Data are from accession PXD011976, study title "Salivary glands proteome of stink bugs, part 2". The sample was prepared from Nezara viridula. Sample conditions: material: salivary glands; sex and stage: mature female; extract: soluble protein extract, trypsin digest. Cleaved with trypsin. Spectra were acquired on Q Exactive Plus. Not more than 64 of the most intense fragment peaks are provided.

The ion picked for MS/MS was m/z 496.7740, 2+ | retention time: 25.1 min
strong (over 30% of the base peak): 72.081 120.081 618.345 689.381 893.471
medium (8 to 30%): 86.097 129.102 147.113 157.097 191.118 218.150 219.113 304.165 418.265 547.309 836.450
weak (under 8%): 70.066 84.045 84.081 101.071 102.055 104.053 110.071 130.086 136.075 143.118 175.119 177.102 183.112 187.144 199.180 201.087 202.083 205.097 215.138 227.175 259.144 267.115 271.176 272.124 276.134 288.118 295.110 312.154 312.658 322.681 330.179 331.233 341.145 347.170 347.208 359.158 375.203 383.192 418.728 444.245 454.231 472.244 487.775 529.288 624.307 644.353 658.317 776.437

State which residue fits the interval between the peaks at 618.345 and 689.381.
Taking the difference yields 71.036, in agreement with alanine (A), residue mass 71.037.

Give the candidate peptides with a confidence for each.
VGFAAESIAK
Confidence in the match: 99%
Lower-ranked matches: none

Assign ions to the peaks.
147.113 = y1; 218.150 = y2; 331.233 = y3; 418.265 = y4; 547.309 = y5; 618.345 = y6; 689.381 = y7; 836.450 = y8; 418.728 = y8++; 893.471 = y9; 157.097 = b2; 304.165 = b3; 375.203 = b4; 130.086 = y1-NH3; 129.102 = a2; 347.208 = a4; 177.102 = GF-CO internal; 191.118 = FA-CO internal; 201.087 = AE internal; 205.097 = GF internal; 219.113 = FA internal; 272.124 = AAE internal; 276.134 = GFA internal; 288.118 = AES internal; 347.170 = GFAA internal; 359.158 = AAES internal; 72.081 = imm. V; 84.045 = imm. E-H2O; 84.081 = imm. K-NH3; 86.097 = imm. L/I; 102.055 = imm. E; 120.081 = imm. F

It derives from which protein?
Tumor suppressor candidate 3 (NEZAVI_LOCUS403, A0A9P0H0R4), residues 151 to 160.

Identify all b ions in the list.
b2, b3 and b4.

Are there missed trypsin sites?
There are none.